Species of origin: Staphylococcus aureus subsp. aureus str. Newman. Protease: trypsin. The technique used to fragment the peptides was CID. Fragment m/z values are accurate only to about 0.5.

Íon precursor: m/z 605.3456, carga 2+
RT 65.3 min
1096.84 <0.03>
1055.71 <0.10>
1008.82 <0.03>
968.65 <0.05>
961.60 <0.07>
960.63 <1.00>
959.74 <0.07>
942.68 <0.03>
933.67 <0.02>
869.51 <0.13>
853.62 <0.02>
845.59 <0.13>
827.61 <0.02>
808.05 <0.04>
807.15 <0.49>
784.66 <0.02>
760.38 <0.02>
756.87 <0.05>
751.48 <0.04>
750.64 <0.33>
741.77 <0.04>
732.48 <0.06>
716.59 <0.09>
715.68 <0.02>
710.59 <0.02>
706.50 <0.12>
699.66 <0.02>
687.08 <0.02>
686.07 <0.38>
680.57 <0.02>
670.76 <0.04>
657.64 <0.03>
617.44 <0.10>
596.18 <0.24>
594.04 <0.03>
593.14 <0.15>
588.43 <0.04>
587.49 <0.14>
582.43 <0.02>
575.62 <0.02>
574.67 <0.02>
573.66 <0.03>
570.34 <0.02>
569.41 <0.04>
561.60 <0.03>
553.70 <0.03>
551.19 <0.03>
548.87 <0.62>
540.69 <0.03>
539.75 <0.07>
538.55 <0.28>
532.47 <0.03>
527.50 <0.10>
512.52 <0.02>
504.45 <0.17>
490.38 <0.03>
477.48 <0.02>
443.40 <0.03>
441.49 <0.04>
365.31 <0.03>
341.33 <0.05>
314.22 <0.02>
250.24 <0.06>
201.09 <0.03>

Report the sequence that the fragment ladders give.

The precursor has m/z 605.3456 and charge 2+, which gives a neutral mass of 1208.677 Da.

Start at 19.018 (water plus a proton) and follow the y series from the C-terminus:
y? 341.33: +322.31 = a gap of unknown composition
y? 504.45: +163.12 = Y
y? 617.44: +112.99 = L/I
y? 716.59: +99.15 = V
y? 845.59: +129.00 = E
y? 960.63: +115.04 = D
y? 1096.84: +136.21 = a gap of unknown composition
Delta mass, final y ion to intact peptide (MH+): 112.84 = L/I

Reading the b ions from the N-terminus, with a proton (1.007) as the start:
b? 250.24: +249.23 = a gap of unknown composition
b? 365.31: +115.07 = D
b? 706.50: +341.19 = a gap of unknown composition
b? 869.51: +163.01 = Y
b? 1055.71: +186.20 = W
MH+ - H2O - last b ion: 135.96 = a gap of unknown composition

Partial sequence: L[136.21 Da]DEVLYW[135.96 Da]. I and L are not distinguished.

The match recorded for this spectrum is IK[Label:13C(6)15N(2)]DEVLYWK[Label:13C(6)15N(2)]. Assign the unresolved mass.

The gap of 136.21 is K[Label:13C(6)15N(2)], calculated 136.109.
The gap of 135.96 is K[Label:13C(6)15N(2)], calculated 136.109.
The peptide's calculated mass is 1208.678 Da.

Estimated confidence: 99%
Fragment assignments:
250.24 → b(2)
341.33 → y(2)
365.31 → b(3)
504.45 → y(3)
548.87 → y(8)(2+)
596.18 → prec-H2O(2+)
617.44 → y(4)
706.50 → b(6)
716.59 → y(5)
827.61 → y(6)-H2O
845.59 → y(6)
869.51 → b(7)
942.68 → y(7)-H2O
960.63 → y(7)
961.60 → y(7)+i
1055.71 → b(8)
1096.84 → y(8)